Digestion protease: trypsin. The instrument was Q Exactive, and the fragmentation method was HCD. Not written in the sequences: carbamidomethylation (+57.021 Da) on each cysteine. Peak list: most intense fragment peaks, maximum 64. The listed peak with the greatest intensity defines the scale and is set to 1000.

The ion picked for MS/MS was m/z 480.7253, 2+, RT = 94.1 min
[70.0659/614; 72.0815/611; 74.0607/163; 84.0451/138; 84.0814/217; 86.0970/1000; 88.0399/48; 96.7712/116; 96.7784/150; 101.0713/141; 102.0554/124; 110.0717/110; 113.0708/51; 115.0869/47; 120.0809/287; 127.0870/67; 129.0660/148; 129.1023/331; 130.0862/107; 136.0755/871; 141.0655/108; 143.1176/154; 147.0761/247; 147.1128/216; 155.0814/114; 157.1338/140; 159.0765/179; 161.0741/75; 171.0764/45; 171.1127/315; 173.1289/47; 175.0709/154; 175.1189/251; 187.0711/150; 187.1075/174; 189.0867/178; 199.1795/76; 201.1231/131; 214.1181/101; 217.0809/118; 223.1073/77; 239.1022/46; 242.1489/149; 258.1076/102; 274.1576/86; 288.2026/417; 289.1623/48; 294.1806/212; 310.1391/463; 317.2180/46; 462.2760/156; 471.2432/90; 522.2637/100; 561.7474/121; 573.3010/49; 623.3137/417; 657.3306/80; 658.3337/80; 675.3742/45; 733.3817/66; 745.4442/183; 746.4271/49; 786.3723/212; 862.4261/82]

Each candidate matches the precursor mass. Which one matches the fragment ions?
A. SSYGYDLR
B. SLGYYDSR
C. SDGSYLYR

Result: A, SSYGYDLR.

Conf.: 95%
Annotation: y1 at 175.1189, y2 at 288.2026, y5 at 623.3137, y6 at 786.3723, b2 at 175.0709, a2 at 147.0761, a3 at 310.1391, imm. L/I at 86.0970, imm. D at 88.0399, imm. Y at 136.0755